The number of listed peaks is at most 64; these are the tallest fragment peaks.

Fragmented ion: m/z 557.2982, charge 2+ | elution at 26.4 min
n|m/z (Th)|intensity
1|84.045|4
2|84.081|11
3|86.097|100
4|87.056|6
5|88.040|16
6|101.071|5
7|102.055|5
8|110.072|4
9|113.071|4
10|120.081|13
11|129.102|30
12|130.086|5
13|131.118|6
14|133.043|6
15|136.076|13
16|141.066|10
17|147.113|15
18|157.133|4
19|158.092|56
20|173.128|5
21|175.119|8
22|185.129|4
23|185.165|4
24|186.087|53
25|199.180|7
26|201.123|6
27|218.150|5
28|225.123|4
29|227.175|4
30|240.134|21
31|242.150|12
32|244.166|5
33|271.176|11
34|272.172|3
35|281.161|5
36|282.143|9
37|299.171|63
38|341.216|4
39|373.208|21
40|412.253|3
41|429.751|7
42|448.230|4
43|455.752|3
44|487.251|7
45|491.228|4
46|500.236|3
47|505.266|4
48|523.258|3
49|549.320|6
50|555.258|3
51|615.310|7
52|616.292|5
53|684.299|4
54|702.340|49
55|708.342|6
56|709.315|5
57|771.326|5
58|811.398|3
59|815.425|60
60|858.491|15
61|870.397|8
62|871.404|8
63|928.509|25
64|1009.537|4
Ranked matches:
1. NALLSQNPEK - high, 99%
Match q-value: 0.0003
Organism: Homo sapiens
Observed mass: 1112.582 Da
Matched peaks: Imm-E-H2O at 84.045; Imm-K-NH3 at 84.081; Imm-L/I at 86.097; a1 at 87.056; Imm-Q at 101.071; Imm-E at 102.055; y1-H2O at 129.102; y1-NH3 at 130.086; y1 at 147.113; int. AL-CO at 157.133; a2 at 158.092; int. LS-CO at 173.128; int. AL at 185.129; b2 at 186.087; int. LL-CO at 199.180; int. LS at 201.123; int. LL at 227.175; a3 at 271.176; b3-H2O at 281.161; b3-NH3 at 282.143; b3 at 299.171; y3 at 373.208; b4 at 412.253; y8-H2O++ at 455.752; y4 at 487.251; y5 at 615.310; y6 at 702.340; y7 at 815.425; y8 at 928.509

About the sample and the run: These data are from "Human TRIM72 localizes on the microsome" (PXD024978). Sample: Homo sapiens. Recorded for this sample: strain: HEK293T; material: TRIM72-bound microvesicle fraction (size exclusion chromatography); genotype: overexpression of 2xStrep-tagged human TRIM72; time: 48 h after transfection; extract: streptactin affinity purification and size exclusion fraction, FASP digest. Enzymatic digestion was performed using trypsin. The mass spectrometer used was Q Exactive, with HCD as the fragmentation method.